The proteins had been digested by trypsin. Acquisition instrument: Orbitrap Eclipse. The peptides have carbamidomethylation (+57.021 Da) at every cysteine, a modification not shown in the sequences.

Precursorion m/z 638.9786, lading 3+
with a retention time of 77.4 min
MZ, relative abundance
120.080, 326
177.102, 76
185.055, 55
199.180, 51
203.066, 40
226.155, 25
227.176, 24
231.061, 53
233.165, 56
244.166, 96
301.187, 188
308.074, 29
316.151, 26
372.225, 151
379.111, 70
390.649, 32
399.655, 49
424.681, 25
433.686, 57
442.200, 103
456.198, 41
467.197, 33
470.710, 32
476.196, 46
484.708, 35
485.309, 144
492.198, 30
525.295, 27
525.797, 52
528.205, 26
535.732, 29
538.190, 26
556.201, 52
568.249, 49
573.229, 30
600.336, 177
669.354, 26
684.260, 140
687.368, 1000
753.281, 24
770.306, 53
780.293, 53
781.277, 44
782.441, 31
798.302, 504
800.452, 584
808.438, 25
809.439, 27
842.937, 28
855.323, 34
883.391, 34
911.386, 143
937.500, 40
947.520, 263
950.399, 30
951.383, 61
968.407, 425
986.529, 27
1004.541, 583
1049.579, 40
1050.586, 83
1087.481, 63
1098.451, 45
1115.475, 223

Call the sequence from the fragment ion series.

The precursor, m/z 638.9786 with charge state 3+, has neutral mass 1913.914 Da.

From the C-terminus, the y series, with water plus one proton (19.018) as its origin:
y2 244.166: +225.148 = maybe K + P; order not shown
y3 301.187: +57.021 = G
y4 372.225: +71.038 = A
y5 485.309: +113.084 = L/I
y6 600.336: +115.027 = D
y7 687.368: +87.032 = S
y8 800.452: +113.084 = L/I
y9 947.520: +147.068 = F
y10 1004.541: +57.021 = G
How far from the last y ion to MH+? 910.38 = a stretch of undetermined residues

Reading from the N-terminal end, the b series starts at a proton (1.007):
b2 231.061: +230.054 = a mass that would fit D + D
b? 556.201: +325.140 = a stretch of undetermined residues
b? 684.260: +128.059 = Q
b? 798.302: +114.042 = N
b? 911.386: +113.084 = L/I
b? 968.407: +57.021 = G
b? 1115.475: +147.068 = F

Reading, N- to C-terminus: [230.054 Da][325.140 Da]QNLGFLSDLAG[225.148 Da] (unresolved stretches are given as masses). Read L as L or I.

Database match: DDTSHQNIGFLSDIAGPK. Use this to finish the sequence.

230.054 = DD (calculated 230.054)
325.140 = TSH (calculated 325.139)
225.148 = PK (calculated 225.148)
Whole peptide: calculated 1913.912 Da, measured 1913.914.

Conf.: confident
Marked peaks: 120.080: Imm-F | 203.066: a2 | 226.155: y2-H2O | 231.061: b2 | 244.166: y2 | 301.187: y3 | 316.151: int. LSD | 372.225: y4 | 390.649: b7-H2O^2 | 399.655: b7^2 | 456.198: b8^2 | 467.197: int. SHQN | 476.196: b9-NH3^2 | 484.708: b9^2 | 485.309: y5 | 528.205: a5 | 538.190: b5-H2O | 556.201: b5 | 600.336: y6 | 669.354: y7-H2O | 684.260: b6 | 687.368: y7 | 770.306: a7 | 780.293: b7-H2O | 781.277: b7-NH3 | 782.441: y8-H2O | 798.302: b7 | 800.452: y8 | 842.937: y16^2 | 883.391: a8 | 911.386: b8 | 947.520: y9 | 950.399: b9-H2O | 951.383: b9-NH3 | 968.407: b9 | 986.529: y10-H2O | 1004.541: y10 | 1087.481: a10 | 1098.451: b10-NH3 | 1115.475: b10